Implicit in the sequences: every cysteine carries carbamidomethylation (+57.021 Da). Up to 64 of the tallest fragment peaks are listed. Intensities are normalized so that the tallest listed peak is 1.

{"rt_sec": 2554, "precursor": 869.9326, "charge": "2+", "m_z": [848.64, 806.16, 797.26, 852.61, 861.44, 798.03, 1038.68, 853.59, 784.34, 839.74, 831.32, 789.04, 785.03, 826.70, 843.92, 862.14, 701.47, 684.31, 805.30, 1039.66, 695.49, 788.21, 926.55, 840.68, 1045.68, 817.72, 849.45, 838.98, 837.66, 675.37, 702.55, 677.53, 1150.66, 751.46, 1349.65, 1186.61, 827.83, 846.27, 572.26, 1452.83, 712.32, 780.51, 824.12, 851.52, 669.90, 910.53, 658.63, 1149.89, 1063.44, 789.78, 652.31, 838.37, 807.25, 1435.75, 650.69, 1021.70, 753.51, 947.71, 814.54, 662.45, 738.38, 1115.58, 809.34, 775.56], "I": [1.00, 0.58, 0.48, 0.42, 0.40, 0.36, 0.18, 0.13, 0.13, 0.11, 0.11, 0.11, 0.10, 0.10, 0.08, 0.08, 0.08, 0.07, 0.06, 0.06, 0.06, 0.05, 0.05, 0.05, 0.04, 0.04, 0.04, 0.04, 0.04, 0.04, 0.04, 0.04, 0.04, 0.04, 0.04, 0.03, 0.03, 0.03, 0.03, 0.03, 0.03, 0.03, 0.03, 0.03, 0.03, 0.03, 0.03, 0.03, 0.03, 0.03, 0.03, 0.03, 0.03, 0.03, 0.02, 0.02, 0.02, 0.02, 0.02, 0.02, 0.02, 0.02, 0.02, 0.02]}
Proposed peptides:
1. (+43.01)-SRTALEMRTNYPEK (favoured)
Identified fragments:
ion	m/z
b5	572.26
b6-NH3	684.31
b6	701.47
b6 M+1	702.55
y6	751.46
b13++	797.26
b7-H2O	814.54
y8	1038.68
y8 M+1	1039.66
b10-NH3	1186.61
b11-NH3	1349.65
y12	1452.83

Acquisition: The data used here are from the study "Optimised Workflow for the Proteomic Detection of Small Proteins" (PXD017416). The specimen is from Bacillus subtilis subsp. subtilis str. 168. The sample: strain: 168 trp+; material: cells; extract: Lys-C digest; method: LTQ Orbitrap Elite, CID. For these spectra the fragmentation method was CID. Fragments were measured at unit resolution, so match them within 0.5 m/z.